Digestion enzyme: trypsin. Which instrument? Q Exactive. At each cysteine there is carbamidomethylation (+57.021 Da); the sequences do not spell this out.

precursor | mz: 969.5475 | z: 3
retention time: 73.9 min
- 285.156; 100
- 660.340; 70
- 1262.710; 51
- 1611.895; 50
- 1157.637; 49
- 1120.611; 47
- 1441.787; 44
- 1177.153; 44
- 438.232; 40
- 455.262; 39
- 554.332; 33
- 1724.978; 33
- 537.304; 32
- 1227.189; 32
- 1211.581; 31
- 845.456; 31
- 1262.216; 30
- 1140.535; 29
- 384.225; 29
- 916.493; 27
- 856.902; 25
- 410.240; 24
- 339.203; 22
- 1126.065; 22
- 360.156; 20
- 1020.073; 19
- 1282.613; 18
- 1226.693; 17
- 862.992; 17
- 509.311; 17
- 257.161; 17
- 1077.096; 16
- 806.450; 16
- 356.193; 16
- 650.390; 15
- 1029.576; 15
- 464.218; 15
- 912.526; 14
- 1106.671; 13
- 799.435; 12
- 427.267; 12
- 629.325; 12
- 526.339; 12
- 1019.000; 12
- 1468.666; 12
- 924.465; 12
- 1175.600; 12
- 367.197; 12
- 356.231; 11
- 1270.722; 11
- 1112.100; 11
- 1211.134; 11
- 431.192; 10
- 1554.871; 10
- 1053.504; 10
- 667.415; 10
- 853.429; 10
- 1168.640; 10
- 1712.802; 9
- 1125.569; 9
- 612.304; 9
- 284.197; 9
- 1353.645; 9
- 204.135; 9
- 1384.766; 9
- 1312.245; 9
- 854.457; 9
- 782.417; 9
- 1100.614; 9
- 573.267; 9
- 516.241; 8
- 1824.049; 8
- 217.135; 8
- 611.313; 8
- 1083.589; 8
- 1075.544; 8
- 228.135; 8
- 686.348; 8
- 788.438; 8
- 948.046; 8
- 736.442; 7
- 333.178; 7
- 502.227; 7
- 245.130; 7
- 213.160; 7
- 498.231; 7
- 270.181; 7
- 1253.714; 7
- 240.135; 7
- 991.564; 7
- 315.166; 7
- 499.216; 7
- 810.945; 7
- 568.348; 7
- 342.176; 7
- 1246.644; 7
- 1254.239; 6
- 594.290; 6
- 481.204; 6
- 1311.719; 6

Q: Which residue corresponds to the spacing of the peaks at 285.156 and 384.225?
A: Measured gap 99.069 versus residue mass 99.068: a match to valine (V).

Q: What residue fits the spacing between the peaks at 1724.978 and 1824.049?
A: Observed 99.071, residue mass 99.068, matched to valine (V).

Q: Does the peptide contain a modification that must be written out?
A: None.

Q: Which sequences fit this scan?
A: GNLVAVISNGSAVLGLGNIGALAGKPVMEGK
Chance of being right: 0.98

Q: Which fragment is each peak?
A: 204.135 (y2), 333.178 (y3), 464.218 (y4), 660.340 (y6), 788.438 (y7), 845.456 (y8), 916.493 (y9), 1029.576 (y10), 1100.614 (y11), 1157.637 (y12), 1270.722 (y13), 1384.766 (y14), 1441.787 (y15), 1554.871 (y16), 1611.895 (y17), 806.450 (y17 2+), 1724.978 (y18), 862.992 (y18 2+), 1824.049 (y19), 912.526 (y19 2+), 948.046 (y20 2+), 991.564 (y21 2+), 1020.073 (y22 2+), 1077.096 (y23 2+), 1120.611 (y24 2+), 1177.153 (y25 2+), 1226.693 (y26 2+), 1262.216 (y27 2+), 285.156 (b3), 384.225 (b4), 455.262 (b5), 554.332 (b6), 667.415 (b7), 1083.589 (b12), 315.166 (y3-H2O), 1112.100 (y24-NH3 2+), 1168.640 (y25-NH3 2+), 367.197 (b4-NH3), 438.232 (b5-NH3), 537.304 (b6-NH3), 650.390 (b7-NH3), 736.442 (b8-H2O), 257.161 (a3), 356.231 (a4), 427.267 (a5), 526.339 (a6), 213.160 (internal LV), 228.135 (internal NL), 270.181 (internal VAV), 284.197 (internal LVA), 342.176 (internal GLGN), 356.193 (internal NIGA), 360.156 (internal VME), 1227.189 (y26 2+ isotope), 1262.710 (y27 2+ isotope)

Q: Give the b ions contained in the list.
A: b3, b4, b5, b6, b7 and b12.